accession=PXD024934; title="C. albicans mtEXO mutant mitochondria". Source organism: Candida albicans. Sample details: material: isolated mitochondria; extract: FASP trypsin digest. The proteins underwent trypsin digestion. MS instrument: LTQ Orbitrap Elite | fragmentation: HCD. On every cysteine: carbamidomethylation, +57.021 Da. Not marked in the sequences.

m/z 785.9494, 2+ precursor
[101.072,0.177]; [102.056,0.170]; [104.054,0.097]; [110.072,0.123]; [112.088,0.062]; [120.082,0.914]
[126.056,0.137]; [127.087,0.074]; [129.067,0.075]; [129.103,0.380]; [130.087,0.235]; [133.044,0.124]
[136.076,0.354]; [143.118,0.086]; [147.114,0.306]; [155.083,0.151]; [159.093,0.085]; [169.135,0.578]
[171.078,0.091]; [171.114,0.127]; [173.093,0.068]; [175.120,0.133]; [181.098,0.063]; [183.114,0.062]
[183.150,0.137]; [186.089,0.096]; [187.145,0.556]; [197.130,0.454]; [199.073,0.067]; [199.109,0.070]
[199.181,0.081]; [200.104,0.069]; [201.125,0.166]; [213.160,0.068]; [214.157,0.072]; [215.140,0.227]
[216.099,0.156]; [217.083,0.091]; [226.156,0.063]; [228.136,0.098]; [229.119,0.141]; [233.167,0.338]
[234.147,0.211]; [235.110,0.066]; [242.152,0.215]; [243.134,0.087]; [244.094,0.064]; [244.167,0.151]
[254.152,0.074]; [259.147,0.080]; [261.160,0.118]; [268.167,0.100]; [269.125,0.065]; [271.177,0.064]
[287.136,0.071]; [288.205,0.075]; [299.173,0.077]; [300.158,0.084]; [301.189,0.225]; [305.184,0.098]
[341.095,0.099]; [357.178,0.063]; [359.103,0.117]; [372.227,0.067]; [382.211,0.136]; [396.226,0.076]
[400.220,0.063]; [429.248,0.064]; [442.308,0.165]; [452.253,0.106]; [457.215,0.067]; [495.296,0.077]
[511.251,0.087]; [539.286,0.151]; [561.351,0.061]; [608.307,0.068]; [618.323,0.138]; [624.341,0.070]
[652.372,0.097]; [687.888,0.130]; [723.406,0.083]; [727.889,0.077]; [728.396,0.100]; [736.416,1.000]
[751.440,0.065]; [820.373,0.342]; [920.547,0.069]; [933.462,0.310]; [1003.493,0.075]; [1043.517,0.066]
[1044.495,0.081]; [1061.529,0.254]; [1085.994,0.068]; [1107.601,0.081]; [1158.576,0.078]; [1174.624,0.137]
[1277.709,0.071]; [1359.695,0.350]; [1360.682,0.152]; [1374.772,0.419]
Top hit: VPPGIQDLVISFASK
Chance of being right: 99%
Lower-ranked matches: none close
Modifications: none
Bond coverage: 10 of 14
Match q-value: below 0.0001
From protein: General negative regulator of transcription subunit 3 (NOT3, Q5AD56)
Protein positions: 522-536
Species: Candida albicans
Precursor neutral mass: 1569.884 Da
Order taken from the database: G4-L8
Explained peaks: 736.416 -> y14++ | 120.082 -> imm. F | 169.135 -> a2 | 197.130 -> b2 | 1374.772 -> y13 | 129.103 -> y1-H2O | 147.114 -> y1 | 130.087 -> y1-NH3 | 234.147 -> y2 | 101.072 -> imm. Q | 539.286 -> y5 | 687.888 -> y13++ | 452.253 -> y4 | 268.167 -> int(PGI) | 305.184 -> y3 | 652.372 -> y6 | 511.251 -> int(PGIQD) | 299.173 -> int(GIQ) | 396.226 -> int(PGIQ) | 1277.709 -> y12 | 624.341 -> int(PGIQDL) | 608.307 -> int(PPGIQD) | 751.440 -> y7 | 357.178 -> int(IQD)